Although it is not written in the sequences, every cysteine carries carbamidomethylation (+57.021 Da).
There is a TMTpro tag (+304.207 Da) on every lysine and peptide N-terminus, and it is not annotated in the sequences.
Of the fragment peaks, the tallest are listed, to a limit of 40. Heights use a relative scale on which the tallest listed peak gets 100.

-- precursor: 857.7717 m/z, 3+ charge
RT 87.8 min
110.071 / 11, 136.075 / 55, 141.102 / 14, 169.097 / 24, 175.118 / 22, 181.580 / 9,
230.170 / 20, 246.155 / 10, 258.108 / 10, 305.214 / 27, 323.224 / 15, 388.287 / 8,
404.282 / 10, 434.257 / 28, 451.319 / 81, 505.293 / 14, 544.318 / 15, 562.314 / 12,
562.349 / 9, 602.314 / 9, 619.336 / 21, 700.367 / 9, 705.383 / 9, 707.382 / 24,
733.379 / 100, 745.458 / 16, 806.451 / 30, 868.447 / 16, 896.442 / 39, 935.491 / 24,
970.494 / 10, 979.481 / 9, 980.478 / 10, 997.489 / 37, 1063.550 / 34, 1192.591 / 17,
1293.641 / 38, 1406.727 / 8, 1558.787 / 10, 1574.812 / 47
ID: EAGGNYTPALTEQEVYAQVAR (confidence 99%)
PTMs: only the fixed ones; Theoretical neutral mass: 2570.2937 Da; Explained intensity: 76%; Bond coverage: 17 of 20; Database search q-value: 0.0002; Protein match: Paired amphipathic helix protein Sin3a (Sin3a, Q60520); Protein positions: 344-364
Interpreted peaks:
733.379 b5
136.075 Imm-Y
1574.812 y14
896.442 b6
1293.641 y11
997.489 b7
1063.550 y9
806.451 y7
434.257 b1
305.214 cleaved tag
169.097 internal PA
935.491 y8
707.382 y6
175.118 y1
619.336 b4
1192.591 y10
868.447 a6
544.318 y5
141.102 internal PA-CO
505.293 b2
562.314 b3
246.155 y2
258.108 internal EQ
980.478 b7-H2O isotope
979.481 b7-H2O
705.383 a5
1406.727 y12

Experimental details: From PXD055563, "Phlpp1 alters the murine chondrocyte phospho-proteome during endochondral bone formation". Source organism: Mus musculus. Experimental condition: material: chondrocytes; extract: total protein (unenriched); fraction: 03. Protein cleavage by trypsin. Acquisition instrument: Orbitrap Fusion Lumos.